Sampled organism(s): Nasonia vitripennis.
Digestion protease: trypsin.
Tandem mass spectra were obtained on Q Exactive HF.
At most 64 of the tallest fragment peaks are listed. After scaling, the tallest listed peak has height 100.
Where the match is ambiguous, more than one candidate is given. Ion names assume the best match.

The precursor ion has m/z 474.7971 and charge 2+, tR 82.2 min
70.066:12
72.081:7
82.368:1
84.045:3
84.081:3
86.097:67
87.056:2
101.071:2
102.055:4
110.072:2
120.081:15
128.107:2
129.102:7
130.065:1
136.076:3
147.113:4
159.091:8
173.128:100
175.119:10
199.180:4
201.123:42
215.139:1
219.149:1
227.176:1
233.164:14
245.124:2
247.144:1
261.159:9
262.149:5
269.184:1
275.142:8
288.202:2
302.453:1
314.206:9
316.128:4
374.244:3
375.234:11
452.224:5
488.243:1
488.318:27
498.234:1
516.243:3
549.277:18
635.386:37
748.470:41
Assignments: 175.119 y1, 262.149 y2, 375.234 y3, 488.318 y4, 635.386 y5, 748.470 y6, 201.123 b2, 314.206 b3, 245.124 y2-NH3, 173.128 a2, 199.180 int. IL-CO, 227.176 int. IL, 233.164 int. LF-CO, 261.159 int. LF, 374.244 int. ILF, 86.097 imm L/I, 120.081 imm F
Likeliest peptide: SILFLLSR
ID confidence: 0.99
PTMs: none; Molecular formula: C45H77N11O11; Theoretical neutral mass: 947.5804 Da; Precursor error: -0.8 ppm; Explained intensity: 78%; Cleavages seen: 6 of 7; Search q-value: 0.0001; Protein: WD repeat and FYVE domain-containing protein 3 (A0A7M7M6T2); Position in protein: 1997-2004; Protein's organism: Nasonia vitripennis; Stretches of unproven order: S1-I2